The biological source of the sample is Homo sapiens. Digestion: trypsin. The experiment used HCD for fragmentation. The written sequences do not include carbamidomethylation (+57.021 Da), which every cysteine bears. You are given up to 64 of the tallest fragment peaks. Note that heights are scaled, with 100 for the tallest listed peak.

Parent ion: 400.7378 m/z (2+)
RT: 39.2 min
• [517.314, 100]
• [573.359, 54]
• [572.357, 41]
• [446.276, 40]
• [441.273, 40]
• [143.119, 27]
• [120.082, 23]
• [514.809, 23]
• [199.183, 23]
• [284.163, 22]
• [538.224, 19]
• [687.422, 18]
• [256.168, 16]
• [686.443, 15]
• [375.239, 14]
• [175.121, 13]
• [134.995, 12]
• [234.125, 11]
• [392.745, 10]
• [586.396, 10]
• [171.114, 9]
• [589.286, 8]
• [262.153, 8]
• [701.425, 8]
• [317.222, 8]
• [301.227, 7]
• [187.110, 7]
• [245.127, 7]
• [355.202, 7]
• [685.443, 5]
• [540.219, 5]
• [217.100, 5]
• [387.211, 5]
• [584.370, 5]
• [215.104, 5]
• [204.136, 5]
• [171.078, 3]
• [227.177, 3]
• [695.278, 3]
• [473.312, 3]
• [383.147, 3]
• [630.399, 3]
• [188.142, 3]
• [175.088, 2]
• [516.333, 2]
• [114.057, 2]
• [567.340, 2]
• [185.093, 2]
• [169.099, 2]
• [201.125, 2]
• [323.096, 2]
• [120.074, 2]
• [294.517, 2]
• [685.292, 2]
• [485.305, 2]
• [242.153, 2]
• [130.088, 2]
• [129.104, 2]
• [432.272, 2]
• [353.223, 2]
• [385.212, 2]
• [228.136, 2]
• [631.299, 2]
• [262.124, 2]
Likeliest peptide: [Acetyl]-AGLAAISR
Match probability: 99%
Bond coverage: 7 of 7; Protein: AN1-type zinc finger protein 2B (ZFAND2B, Q8WV99); Order not fixed by the main ion series: none
Explained peaks: {"y5": 517.314, "y4": 446.276, "b3": 284.163, "y7": 687.422, "a3": 256.168, "y3": 375.239, "y1": 175.121, "y2": 262.153, "y2-NH3": 245.127, "b4": 355.202, "b2": 171.078, "y6": 630.399, "b1": 114.057, "int(GLA)": 242.153}